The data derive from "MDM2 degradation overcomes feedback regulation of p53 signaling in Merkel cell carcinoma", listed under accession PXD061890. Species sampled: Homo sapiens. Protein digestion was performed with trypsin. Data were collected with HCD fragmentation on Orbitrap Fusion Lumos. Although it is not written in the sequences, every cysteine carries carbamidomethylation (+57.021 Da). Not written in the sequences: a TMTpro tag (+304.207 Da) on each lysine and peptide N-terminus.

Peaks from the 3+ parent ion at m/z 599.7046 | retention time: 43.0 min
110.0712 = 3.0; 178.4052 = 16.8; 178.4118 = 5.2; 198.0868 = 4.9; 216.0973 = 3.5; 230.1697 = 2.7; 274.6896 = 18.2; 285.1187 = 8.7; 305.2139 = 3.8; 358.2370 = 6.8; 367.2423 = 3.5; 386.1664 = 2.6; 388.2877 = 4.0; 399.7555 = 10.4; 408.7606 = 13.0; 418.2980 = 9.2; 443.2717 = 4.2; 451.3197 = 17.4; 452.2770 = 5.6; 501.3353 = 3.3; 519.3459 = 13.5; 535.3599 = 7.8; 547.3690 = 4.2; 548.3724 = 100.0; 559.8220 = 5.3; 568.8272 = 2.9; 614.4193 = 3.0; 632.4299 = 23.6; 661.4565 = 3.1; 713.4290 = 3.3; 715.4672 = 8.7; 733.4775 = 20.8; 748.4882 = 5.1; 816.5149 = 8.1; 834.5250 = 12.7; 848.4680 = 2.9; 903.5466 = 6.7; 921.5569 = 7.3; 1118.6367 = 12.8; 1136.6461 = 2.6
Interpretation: LTLTTSQSLPK
Assignment confidence: confident
Error: +0.8 ppm
Peak assignments: 198.0868 = int(SQ-H2O); 216.0973 = int(SQ); 274.6896 = y2++; 305.2139 = whole tag; 418.2980 = b1; 451.3197 = y1; 501.3353 = b2-H2O; 519.3459 = b2; 548.3724 = y2; 614.4193 = b3-H2O; 632.4299 = b3; 661.4565 = y3; 715.4672 = b4-H2O; 733.4775 = b4; 748.4882 = y4; 816.5149 = b5-H2O; 834.5250 = b5; 903.5466 = b6-H2O; 921.5569 = b6; 1118.6367 = b8-H2O; 1136.6461 = b8